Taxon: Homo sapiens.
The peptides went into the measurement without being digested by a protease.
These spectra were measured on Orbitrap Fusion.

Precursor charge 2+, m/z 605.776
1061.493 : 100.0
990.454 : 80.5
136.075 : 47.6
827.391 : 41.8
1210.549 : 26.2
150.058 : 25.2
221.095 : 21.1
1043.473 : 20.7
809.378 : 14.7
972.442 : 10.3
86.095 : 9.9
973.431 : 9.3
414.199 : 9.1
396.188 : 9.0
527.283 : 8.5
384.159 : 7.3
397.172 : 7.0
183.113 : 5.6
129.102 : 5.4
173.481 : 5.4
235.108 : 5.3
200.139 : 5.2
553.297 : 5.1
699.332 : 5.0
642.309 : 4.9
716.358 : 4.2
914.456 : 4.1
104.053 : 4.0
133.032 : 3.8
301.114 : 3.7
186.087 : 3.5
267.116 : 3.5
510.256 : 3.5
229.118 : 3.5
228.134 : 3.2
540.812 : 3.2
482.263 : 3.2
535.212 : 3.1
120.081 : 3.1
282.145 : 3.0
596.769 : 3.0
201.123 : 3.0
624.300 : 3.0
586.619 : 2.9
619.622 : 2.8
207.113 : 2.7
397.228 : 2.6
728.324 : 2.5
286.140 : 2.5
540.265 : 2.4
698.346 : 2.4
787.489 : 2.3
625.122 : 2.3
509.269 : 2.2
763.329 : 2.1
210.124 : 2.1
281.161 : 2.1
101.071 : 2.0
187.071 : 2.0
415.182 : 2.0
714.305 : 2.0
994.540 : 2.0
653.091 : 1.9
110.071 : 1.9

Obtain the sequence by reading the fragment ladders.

Given a precursor m/z of 605.776 and a charge of 2+, the neutral mass equals 1209.537 Da.

We read the y series from the C-terminus, starting from water plus a proton (19.018):
y1 150.058: +131.040 = M
y2 221.095: +71.037 = A
y3 384.159: +163.064 = Y
The last y ion falls 826.39 short of MH+, which corresponds to a gap (residues unknown)

b series (read from the N-terminus; start 1.007, a proton):
b2 228.134: +227.127 = perhaps A + R, or L/I + N, or Q + V (order unknown)
b 414.199: +186.065 = perhaps W, or A + D, or E + G (order unknown)
b 527.283: +113.084 = L/I
b 642.309: +115.026 = D
b 699.332: +57.023 = G
b 827.391: +128.059 = Q
b 990.454: +163.063 = Y
b 1061.493: +71.039 = A
Gap from the last b ion to MH+ - H2O: 131.04 = M

That gives <227.127><186.065>LDGQYAM; these steps do not settle the rest. Mass does not tell L from I, so L stands for either.

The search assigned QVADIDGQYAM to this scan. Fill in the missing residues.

The gap of 227.127 is QV, calculated 227.127.
The gap of 186.065 is AD, calculated 186.064.
The whole peptide comes to 1209.534 Da, against 1209.537 measured.

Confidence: confident, 99%
Assigned peaks: 86.095 (L/I immonium), 101.071 (a1), 104.053 (M immonium), 136.075 (Y immonium), 150.058 (y1), 186.087 (internal GQ), 187.071 (internal AD), 200.139 (a2), 201.123 (internal DI-CO), 207.113 (internal YA-CO), 210.124 (b2-H2O), 221.095 (y2), 228.134 (b2), 229.118 (internal DI), 235.108 (internal YA), 281.161 (b3-H2O), 282.145 (b3-NH3), 286.140 (internal VAD), 301.114 (internal DGQ), 384.159 (y3), 396.188 (b4-H2O), 397.172 (b4-NH3), 414.199 (b4), 415.182 (internal ADID), 509.269 (b5-H2O), 510.256 (b5-NH3), 527.283 (b5), 596.769 (parent-H2O^2), 624.300 (b6-H2O), 642.309 (b6), 699.332 (b7), 809.378 (b8-H2O), 827.391 (b8), 972.442 (b9-H2O), 973.431 (b9-NH3), 990.454 (b9), 1043.473 (b10-H2O), 1061.493 (b10), 1210.549 (parent)